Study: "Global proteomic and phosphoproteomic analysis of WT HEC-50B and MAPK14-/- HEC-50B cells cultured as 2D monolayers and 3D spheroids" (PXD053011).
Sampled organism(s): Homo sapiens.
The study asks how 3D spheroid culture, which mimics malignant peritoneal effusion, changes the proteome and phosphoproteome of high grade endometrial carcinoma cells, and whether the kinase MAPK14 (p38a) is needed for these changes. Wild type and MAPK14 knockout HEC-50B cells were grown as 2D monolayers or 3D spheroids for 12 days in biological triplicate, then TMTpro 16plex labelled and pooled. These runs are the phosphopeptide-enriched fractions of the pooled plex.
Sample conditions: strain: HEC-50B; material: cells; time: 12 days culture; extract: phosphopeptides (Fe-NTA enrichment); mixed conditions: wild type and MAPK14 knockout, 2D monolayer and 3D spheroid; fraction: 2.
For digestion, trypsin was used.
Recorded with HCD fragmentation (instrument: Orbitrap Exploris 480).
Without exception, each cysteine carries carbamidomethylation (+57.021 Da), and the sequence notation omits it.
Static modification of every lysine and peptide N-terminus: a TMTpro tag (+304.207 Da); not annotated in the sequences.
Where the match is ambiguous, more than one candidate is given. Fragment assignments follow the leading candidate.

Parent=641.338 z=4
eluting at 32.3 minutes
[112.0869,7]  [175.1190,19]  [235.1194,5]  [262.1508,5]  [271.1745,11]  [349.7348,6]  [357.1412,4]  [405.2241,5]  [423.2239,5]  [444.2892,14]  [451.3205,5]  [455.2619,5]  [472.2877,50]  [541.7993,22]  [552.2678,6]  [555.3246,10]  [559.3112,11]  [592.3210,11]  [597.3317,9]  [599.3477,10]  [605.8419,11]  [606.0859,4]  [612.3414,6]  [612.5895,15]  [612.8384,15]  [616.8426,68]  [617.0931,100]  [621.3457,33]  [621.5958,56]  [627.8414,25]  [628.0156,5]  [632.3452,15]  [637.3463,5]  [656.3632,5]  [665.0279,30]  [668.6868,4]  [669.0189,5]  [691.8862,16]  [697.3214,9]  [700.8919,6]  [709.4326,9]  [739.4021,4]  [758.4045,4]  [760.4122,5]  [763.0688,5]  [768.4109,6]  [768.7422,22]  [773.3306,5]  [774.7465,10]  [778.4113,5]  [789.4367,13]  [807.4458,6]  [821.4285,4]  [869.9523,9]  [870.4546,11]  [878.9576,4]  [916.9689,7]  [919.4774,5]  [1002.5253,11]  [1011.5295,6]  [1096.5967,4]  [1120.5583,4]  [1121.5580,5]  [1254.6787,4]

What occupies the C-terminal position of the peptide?
Residue: arginine (R).

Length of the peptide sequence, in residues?
The peptide is 21 residues long.

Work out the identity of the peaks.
[(175.12, "y1 +R"), (262.15, "y2 +S"), (472.29, "y4 +PL"), (541.80, "b8 2+"), (592.32, "b9 2+ +T"), (1254.68, "b10 +A"), (627.84, "b10 2+"), (760.41, "b13 2+ +PPA"), (559.31, "b14 3+ +R"), (637.35, "b16 3+ +PH"), (455.26, "y4-NH3"), (555.32, "y5-H3PO4"), (773.33, "y6-NH3"), (789.44, "y7-H3PO4"), (605.84, "y11-H3PO4 2+"), (691.89, "y13-H3PO4 2+"), (821.43, "y16-H3PO4 2+"), (869.95, "y17-H3PO4 2+"), (1002.53, "y20-H3PO4 2+"), (271.17, "b2-NH3 2+"), (709.43, "b4-NH3"), (616.84, "p-H3PO4 4+"), (357.14, "PSGD internal"), (656.36, "PPARPH internal"), (112.09, "imm R-NH3"), (617.09, "p-H3PO4 4+ iso1"), (870.45, "y17-H3PO4 2+ iso1")]

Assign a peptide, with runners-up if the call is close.
RPPAPSGDTAPPARPHT[+79.9663]PLSR
Match confidence: confident